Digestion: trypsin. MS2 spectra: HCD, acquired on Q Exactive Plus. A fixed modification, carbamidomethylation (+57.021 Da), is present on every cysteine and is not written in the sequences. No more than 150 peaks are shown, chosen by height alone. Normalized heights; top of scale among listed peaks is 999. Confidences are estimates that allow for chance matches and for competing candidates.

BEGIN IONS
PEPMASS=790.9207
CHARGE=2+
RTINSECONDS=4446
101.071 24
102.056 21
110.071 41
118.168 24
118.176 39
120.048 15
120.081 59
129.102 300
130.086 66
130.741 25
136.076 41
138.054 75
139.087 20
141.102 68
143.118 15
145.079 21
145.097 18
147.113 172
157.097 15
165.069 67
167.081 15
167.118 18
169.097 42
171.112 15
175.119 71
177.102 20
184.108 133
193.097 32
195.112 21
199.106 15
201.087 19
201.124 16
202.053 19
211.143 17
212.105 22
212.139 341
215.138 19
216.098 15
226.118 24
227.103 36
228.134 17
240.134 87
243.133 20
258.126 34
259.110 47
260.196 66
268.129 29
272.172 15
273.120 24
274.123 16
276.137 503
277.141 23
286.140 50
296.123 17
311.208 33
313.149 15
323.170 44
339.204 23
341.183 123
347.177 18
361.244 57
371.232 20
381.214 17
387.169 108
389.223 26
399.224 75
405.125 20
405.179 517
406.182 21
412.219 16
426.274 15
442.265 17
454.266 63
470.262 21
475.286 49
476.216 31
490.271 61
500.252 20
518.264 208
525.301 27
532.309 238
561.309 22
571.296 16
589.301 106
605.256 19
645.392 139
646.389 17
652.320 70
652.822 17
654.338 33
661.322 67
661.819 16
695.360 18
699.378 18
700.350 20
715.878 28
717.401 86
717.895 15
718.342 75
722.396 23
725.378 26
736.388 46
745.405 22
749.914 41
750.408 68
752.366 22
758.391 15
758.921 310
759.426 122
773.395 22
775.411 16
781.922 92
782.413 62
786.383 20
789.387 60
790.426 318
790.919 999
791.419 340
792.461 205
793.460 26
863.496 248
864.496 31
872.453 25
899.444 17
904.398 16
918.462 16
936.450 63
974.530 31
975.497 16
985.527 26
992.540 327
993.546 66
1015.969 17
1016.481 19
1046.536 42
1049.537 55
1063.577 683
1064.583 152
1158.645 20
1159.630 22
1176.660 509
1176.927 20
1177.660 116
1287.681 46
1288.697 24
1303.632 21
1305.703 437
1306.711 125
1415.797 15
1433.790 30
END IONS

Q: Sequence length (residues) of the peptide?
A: It has 14 residues.

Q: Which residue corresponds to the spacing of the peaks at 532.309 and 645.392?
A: Subtraction gives 113.083, which matches the residue mass of leucine or isoleucine (L/I) (113.084).

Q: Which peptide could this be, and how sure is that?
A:
- M(ox)KEIAEAFLGNTIK [99%]

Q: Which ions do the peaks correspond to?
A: 790.919 -> precursor^2+ | 1063.577 -> y10 | 405.179 -> b3 | 1176.660 -> y11 | 276.137 -> b2 | 1305.703 -> y12 | 212.139 -> b2-64 | 791.419 -> precursor^2+ 13C | 992.540 -> y9 | 758.921 -> precursor-64^2+ | 129.102 -> y1-18 | 863.496 -> y8 | 532.309 -> y5 | 518.264 -> b4 | 147.113 -> y1 | 1064.583 -> y10 13C | 645.392 -> y6 | 1306.711 -> y12 13C | 341.183 -> b3-64 | 759.426 -> precursor-64^2+ 13C | 1177.660 -> y11 13C | 387.169 -> b3-18 | 589.301 -> b5 | 781.922 -> precursor-18^2+ | 717.401 -> y13^2+ | 718.342 -> b6 | 652.320 -> b12-18^2+ | 661.322 -> b12^2+ | 260.196 -> y2 | 130.086 -> y1-17 | 993.546 -> y9 13C | 936.450 -> b8 | 454.266 -> b4-64 | 782.413 -> precursor-17^2+ | 490.271 -> a4 | 120.081 -> immonium F | 361.244 -> y3 | 1049.537 -> b9 | 475.286 -> y4 | 259.110 -> b2-17 | 1287.681 -> y12-18 | 258.126 -> b2-18 | 974.530 -> y9-18 | 864.496 -> y8 13C | 1433.790 -> y13 | 525.301 -> b5-64 | 725.378 -> b7-64 | 985.527 -> b9-64 | 872.453 -> b8-64 | 273.120 -> GNT internal | 277.141 -> b2 13C | 1159.630 -> y11-17 | 561.309 -> a5 | 102.056 -> immonium E | 1303.632 -> b12-18 | 406.182 -> b3 13C | 1158.645 -> y11-18 | 500.252 -> b4-18 | 243.133 -> EI internal | 201.087 -> AE internal | 215.138 -> TI internal | 442.265 -> KEIA internal | 652.822 -> b12-18^2+ 13C | 661.819 -> b12^2+ 13C | 216.098 -> NT internal | 120.048 -> a1 | 171.112 -> LG internal | 143.118 -> LG-28 internal | 1415.797 -> y13-18

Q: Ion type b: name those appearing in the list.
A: b2, b3, b4, b5, b6, b8, b9 and b12.

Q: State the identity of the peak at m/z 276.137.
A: The ion at m/z 276.137 is b2, corresponding to the first 2 residues (MK), charge 1+.